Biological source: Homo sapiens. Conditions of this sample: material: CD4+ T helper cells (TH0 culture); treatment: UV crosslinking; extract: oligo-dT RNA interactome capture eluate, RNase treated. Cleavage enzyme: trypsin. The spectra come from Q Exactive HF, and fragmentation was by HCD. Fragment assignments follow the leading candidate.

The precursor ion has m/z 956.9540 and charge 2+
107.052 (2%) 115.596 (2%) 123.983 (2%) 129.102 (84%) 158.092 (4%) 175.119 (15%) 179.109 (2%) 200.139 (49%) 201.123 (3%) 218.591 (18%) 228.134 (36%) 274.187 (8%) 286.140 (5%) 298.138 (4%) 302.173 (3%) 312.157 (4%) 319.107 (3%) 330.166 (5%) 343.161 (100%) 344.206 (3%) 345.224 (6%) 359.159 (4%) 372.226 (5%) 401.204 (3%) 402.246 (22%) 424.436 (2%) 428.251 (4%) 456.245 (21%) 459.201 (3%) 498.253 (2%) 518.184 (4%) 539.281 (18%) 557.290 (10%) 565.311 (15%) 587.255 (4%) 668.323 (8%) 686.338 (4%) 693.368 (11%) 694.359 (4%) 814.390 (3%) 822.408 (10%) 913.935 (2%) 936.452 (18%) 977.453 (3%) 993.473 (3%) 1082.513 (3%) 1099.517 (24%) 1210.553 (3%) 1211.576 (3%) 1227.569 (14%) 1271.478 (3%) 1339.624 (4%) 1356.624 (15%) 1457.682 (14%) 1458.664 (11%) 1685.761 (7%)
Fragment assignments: a1 = 129.10, y1-NH3 = 158.09, y1 = 175.12, a2 = 200.14, b2 = 228.13, y2 = 274.19, internal DLT-H2O = 312.16, internal DLT = 330.17, b3 = 343.16, y3 = 345.22, internal TEQ = 359.16, internal ADLT = 401.20, y4 = 402.25, a4 = 428.25, b4 = 456.25, b5-H2O = 539.28, b5 = 557.29, y5 = 565.31, b6-H2O = 668.32, b6 = 686.34, y6 = 693.37, b7 = 814.39, y7 = 822.41, y8 = 936.45, b8 = 977.45, y9 = 1099.52, y10-NH3 = 1210.55, y10 = 1227.57, y11 = 1356.62, y14 = 1685.76
Peptide: (cam)-VADLTEQYNEQYGAVR
Confidence in the match: favoured